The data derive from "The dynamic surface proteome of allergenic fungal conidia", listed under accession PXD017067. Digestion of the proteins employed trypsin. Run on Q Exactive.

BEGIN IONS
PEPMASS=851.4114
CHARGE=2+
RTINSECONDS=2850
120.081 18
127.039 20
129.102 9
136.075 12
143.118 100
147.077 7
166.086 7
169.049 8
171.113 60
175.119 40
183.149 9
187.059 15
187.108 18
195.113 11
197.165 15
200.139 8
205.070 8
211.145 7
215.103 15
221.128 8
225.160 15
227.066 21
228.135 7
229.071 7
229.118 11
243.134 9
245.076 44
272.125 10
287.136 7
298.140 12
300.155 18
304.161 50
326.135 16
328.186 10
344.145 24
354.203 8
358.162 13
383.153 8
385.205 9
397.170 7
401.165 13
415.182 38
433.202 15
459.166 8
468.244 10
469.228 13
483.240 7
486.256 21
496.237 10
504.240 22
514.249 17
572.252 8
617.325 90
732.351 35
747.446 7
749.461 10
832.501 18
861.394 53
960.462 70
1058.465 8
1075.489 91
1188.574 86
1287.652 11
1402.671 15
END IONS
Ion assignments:
mz,ion
175.119,y1 +R
304.161,y2 +E
433.202,y3 +E
504.240,y4 +A
617.325,y5 +L
732.351,y6 +D
861.394,y7 +E
960.462,y8 +V
1075.489,y9 +D
1188.574,y10 +L
1287.652,y11 +V
1402.671,y12 +D
171.113,b2 +GI
300.155,b3 +E
415.182,b4 +D
514.249,b5 +V
287.136,y2-NH3
1058.465,y9-NH3
397.170,b4-H2O
496.237,b5-H2O
143.118,a2
486.256,a5
187.108,internal DV-CO
215.103,internal DV
227.066,internal ED-H2O
229.118,internal LD
243.134,internal IE
245.076,internal ED
326.135,internal EDV-H2O
328.186,internal DVL
344.145,internal EDV
358.162,internal IED
Match: GIEDVLDVEDLAEER (very strong, 99%)
Modifications: none; Monoisotopic mass: 1700.8105 Da; Error: -1.3 ppm; Intensity explained: 76%; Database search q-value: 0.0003; Order not shown by the fragments: G1-I2